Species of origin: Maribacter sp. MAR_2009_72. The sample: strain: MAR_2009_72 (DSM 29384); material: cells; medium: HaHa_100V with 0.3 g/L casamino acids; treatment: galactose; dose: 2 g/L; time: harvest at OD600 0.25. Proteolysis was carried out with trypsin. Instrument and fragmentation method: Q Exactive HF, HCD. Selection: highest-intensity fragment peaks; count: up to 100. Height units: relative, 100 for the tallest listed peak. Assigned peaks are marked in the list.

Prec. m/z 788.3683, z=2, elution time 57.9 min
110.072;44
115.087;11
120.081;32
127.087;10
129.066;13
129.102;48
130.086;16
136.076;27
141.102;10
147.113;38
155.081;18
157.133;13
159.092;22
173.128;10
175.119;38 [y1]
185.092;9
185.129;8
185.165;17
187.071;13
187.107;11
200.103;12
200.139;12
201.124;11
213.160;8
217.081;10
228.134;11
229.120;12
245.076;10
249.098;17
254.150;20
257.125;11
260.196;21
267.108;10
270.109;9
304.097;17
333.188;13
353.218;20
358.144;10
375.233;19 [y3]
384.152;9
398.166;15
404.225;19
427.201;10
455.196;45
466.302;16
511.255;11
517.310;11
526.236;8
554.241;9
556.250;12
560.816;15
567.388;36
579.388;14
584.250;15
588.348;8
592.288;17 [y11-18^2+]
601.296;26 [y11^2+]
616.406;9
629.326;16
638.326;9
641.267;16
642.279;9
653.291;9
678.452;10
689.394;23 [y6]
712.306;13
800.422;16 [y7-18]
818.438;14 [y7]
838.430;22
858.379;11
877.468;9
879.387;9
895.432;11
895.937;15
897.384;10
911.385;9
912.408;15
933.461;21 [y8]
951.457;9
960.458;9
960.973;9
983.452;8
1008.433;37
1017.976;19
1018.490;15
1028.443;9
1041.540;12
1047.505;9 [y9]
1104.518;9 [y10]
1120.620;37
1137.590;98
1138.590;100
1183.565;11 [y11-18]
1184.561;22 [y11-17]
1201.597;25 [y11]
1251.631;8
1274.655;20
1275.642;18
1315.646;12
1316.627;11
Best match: TSGEPGNDESNISIR, probability 0.90
Mods: none
Formula: C62H102N20O28
Calculated mass: 1574.7172 Da
Precursor error: +3.0 ppm
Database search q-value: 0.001
Residues the ladder does not order: T1-E4, S10-I12, S13-I14